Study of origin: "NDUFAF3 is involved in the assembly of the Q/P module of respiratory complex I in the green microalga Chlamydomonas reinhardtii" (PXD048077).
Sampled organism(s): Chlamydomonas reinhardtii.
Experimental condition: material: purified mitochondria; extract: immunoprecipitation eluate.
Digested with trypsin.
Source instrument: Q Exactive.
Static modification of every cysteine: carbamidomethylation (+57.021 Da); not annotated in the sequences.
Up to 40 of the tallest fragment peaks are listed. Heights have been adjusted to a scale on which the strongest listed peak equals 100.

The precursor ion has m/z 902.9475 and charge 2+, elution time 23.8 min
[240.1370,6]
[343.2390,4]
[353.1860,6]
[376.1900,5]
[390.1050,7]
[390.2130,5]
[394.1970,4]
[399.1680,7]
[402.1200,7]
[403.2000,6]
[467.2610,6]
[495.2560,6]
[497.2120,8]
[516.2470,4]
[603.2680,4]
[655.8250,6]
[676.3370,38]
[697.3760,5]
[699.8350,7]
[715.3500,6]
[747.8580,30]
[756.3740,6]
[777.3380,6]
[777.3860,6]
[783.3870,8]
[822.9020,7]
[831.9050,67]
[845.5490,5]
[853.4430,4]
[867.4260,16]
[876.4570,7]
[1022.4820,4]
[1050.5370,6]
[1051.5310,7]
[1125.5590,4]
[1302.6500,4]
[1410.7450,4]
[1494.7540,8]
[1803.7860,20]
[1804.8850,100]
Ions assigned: 376.19 y4, 676.34 y8, 777.39 y9 +T, 876.46 y10 +V, 1050.54 y12 +SS, 655.83 y14^2 +PY, 747.86 y16^2 +PS, 783.39 y17^2 +A, 831.91 y18^2 +P, 867.43 y19^2 +A, 240.14 b3 +AAP, 495.26 b6 +APS, 822.90 y18-H2O^2, 390.21 b5-H2O, 467.26 a6, 1804.89 parent, 1051.53 y12 isotope
Top hit: AAPAPSPYSSVTGATASGGR
Conf.: secure
Monoisotopic mass: 1803.8751 Da | Mass error: +2.9 ppm | Matched intensity: 70% | Cleavages seen: 10 of 19 | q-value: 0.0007 | From protein: Uncharacterized protein (CHLRE_11g467701v5, A0A2K3D7R6) | Precursor neutral mass: 1803.880 Da | Residues whose order the peaks leave open: P5-S6, P7-Y8, G13-A16, S17-R20